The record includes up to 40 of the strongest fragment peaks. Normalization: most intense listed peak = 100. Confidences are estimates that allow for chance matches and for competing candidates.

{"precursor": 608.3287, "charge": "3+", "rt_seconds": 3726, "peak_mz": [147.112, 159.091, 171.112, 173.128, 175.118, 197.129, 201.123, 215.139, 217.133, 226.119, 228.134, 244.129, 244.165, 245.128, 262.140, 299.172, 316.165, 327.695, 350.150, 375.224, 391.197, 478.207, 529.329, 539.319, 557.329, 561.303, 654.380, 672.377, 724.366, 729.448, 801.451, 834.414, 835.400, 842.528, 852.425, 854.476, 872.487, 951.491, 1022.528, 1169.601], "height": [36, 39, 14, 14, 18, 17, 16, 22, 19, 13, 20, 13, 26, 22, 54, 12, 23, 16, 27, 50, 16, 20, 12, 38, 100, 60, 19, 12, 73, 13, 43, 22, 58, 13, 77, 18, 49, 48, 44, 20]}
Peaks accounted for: 147.11 -> y1; 262.14 -> y2; 375.22 -> y3; 561.30 -> y4; 724.37 -> y5; 852.43 -> y6; 951.49 -> y7; 1022.53 -> y8; 1169.60 -> y9; 854.48 -> y14 2+; 244.13 -> b2; 557.33 -> b5; 654.38 -> b6; 327.70 -> b6 2+; 801.45 -> b7; 872.49 -> b8; 834.41 -> y6-H2O; 835.40 -> y6-NH3; 226.12 -> b2-H2O; 539.32 -> b5-H2O; 171.11 -> internal-AV; 173.13 -> internal-TV-CO; 197.13 -> internal-VP; 201.12 -> internal-TV; 215.14 -> internal-LT; 217.13 -> internal-PF-CO; 228.13 -> internal-VQ; 245.13 -> internal-PF; 299.17 -> internal-AVQ; 316.17 -> internal-PFA; 350.15 -> internal-YW; 391.20 -> internal-VQY; 478.21 -> internal-QYW; 159.09 -> imm. W
Proposed peptide: DKLTVPFAVQYWIDK
Assignment confidence: 0.99
Calculated monoisotopic mass: 1821.9665 Da; Intensity explained: 92%; Backbone bonds with an ion: 12 of 14; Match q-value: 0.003; Neutral mass: 1821.964 Da; Specificity: one end was not made by the enzyme; Stretches of unproven order: L3-V5

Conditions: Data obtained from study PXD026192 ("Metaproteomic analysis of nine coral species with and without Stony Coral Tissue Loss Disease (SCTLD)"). Recorded for this sample: organism: Dichocoenia stokesii; material: coral nubbin (tissue with skeleton). Cleavage enzyme: trypsin. Acquisition instrument: Orbitrap Fusion Lumos.